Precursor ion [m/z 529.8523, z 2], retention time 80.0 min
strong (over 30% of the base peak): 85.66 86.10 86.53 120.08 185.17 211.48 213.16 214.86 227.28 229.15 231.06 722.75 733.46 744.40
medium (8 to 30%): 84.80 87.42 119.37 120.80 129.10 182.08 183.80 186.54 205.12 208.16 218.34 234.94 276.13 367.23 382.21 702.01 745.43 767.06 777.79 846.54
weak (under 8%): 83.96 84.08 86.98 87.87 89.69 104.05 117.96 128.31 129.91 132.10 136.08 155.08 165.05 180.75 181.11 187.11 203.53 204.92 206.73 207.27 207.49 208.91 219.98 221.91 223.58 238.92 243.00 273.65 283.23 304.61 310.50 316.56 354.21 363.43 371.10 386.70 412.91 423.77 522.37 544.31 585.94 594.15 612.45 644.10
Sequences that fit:
- IVLTFKKPL | 80%
- other | 20%
Observed mass: 1057.690 Da
Ions assigned:
132.10 y1
229.15 y2
733.46 y6
367.23 y6^2
846.54 y7
423.77 y7^2
213.16 b2
185.17 a2
84.08 immonium K-NH3
86.10 immonium L/I
120.08 immonium F

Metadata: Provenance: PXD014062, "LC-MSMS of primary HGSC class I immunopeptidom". The sample was taken from Homo sapiens. Conditions of this sample: material: ovarian tumor tissue; clinical group: high-grade serous ovarian carcinoma; extract: MHC class I immunoprecipitated peptides (W6/32). Protease: none. Acquisition was done on Q Exactive HF.